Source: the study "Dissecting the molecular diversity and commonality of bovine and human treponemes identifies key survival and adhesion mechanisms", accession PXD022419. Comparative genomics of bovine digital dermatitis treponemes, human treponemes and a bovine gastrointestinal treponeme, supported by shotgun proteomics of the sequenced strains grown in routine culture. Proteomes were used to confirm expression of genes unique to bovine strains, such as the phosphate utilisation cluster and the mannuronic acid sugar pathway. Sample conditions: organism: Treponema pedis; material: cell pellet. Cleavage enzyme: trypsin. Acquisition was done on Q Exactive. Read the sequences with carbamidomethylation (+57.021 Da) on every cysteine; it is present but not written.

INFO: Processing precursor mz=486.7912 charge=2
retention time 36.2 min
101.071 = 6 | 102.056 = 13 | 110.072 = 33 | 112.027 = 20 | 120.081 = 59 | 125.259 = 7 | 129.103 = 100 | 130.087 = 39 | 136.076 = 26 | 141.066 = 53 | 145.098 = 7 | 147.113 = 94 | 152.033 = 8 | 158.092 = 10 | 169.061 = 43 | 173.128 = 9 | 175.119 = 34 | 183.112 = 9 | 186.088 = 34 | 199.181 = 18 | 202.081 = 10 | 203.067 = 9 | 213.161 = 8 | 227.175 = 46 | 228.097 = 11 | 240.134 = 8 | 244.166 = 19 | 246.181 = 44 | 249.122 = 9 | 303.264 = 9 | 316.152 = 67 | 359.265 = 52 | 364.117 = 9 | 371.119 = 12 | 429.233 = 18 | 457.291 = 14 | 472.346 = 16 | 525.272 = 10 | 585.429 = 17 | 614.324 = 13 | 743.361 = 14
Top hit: ANSDLIIVK (very strong, 99%)
Mods: none; Calculated mass: 971.5651 Da; Mass error: +2.8 ppm; Explained intensity: 53%; Cleavages seen: 6 of 8; Protein: Lipoprotein (TPE_1480, S5ZUU4); Position in protein: 81-89; Observed mass: 971.568 Da; Order taken from the database: A1-N2, S3-D4
Interpreted peaks: y1-H2O at 129.103 | y1-NH3 at 130.087 | y1 at 147.113 | a2 at 158.092 | b2-NH3 at 169.061 | b2 at 186.088 | y2 at 246.181 | internal SDL at 316.152 | y3 at 359.265 | b4-NH3 at 371.119 | internal SDLI at 429.233 | y4 at 472.346 | y5 at 585.429